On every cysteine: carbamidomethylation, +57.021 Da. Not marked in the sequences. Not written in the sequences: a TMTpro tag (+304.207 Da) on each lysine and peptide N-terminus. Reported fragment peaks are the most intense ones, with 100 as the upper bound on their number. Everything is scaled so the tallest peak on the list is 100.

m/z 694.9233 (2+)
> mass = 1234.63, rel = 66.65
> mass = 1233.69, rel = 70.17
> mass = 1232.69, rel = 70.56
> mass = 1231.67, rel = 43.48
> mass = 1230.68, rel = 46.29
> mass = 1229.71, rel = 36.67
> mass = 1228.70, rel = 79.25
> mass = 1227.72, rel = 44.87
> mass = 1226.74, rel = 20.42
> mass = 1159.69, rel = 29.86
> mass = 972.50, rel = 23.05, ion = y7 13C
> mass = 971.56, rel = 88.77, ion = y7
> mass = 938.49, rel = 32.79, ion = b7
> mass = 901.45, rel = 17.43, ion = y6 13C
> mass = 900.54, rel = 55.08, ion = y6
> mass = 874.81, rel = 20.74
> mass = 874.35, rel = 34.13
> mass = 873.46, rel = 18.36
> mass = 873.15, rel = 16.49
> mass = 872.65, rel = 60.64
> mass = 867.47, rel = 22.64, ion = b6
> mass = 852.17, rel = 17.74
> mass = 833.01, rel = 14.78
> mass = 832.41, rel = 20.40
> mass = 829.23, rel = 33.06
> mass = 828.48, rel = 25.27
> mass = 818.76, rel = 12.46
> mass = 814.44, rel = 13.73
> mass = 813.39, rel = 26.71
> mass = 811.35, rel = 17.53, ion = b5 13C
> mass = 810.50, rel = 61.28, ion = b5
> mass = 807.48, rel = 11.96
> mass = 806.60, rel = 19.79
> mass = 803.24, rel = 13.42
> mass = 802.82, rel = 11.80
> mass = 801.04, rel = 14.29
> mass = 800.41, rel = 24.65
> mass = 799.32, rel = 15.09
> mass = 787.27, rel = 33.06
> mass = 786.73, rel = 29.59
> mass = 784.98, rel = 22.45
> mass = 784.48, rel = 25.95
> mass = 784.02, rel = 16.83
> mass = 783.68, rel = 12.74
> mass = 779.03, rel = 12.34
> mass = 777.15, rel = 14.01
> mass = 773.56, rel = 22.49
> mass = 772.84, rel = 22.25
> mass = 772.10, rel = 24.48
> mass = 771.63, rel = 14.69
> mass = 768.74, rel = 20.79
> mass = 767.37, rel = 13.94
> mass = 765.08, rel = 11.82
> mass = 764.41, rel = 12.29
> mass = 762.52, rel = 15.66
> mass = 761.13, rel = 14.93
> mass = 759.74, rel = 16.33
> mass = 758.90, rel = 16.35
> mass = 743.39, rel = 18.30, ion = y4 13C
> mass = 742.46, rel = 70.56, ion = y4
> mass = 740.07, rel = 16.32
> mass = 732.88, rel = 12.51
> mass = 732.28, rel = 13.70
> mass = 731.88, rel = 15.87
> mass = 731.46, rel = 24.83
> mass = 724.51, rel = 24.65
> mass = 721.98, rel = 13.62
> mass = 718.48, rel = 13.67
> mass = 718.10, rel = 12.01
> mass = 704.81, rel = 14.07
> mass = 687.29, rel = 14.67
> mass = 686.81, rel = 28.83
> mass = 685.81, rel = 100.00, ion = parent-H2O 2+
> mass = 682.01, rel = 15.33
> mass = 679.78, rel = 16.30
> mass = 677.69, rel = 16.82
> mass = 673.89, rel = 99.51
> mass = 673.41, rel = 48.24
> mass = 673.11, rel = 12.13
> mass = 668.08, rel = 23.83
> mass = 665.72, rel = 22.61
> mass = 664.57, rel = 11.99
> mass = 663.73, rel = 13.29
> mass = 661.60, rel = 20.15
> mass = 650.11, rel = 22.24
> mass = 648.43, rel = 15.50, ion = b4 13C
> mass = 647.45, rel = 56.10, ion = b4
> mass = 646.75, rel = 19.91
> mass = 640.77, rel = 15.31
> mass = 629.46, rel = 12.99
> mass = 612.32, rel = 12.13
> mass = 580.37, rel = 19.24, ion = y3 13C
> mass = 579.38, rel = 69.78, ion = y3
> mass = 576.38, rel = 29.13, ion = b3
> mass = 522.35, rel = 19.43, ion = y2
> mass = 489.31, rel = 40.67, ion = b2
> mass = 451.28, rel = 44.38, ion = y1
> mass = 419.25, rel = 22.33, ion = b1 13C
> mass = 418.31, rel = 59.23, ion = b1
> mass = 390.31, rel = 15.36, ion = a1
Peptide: LASAYGAK (almost certain)
Formula: C51[13C]14H107N11[15N]4O17
Error: +0.0 ppm
Cleavages seen: 7 of 7
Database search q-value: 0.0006

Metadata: Organism(s): Macaca mulatta. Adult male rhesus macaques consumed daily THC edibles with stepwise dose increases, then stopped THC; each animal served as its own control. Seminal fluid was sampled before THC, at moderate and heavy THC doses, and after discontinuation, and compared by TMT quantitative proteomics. Sample details: run type: fraction series; material: seminal fluid; mixed conditions: pre-THC, moderate THC, heavy THC and post-discontinuation samples plus pooled reference. Cleaved with trypsin. What were the spectra measured on? Orbitrap Fusion. Fragment tolerance: 0.5 m/z.